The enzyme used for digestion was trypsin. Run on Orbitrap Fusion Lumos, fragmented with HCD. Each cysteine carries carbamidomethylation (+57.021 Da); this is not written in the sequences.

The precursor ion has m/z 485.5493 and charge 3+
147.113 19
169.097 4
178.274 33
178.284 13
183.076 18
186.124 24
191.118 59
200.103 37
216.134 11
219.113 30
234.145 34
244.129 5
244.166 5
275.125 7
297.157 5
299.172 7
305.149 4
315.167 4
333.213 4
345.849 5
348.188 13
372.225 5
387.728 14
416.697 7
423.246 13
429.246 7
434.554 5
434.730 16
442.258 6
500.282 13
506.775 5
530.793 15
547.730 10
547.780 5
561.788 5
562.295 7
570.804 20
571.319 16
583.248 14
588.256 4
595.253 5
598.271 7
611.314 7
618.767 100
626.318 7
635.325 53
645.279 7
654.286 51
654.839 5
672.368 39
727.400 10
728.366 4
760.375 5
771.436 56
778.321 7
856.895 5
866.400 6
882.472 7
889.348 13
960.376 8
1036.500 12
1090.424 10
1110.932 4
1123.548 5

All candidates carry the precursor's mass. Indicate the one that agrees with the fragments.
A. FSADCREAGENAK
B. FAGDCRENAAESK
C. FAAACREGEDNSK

Chosen: C (FAAACREGEDNSK).

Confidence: confident, 99%
Annotation: 147.113 [y1+], 191.118 [a2+], 216.134 [y2-H2O+], 219.113 [b2+], 234.145 [y2+], 348.188 [y3+], 547.730 [y9++], 583.248 [y10++], 618.767 [y11++], 645.279 [y12-H2O++], 654.286 [y12++], 778.321 [y7+], 1090.424 [b10-NH3+]
Another precursor seems to contribute: AQVTAAGPQK (2+, m/z 485.77): 200.103 [b2+], 299.172 [b3+], 372.225 [y3+], 429.246 [y4+], 500.282 [y5+], 571.319 [y6+], 672.368 [y7+], 771.436 [y8+]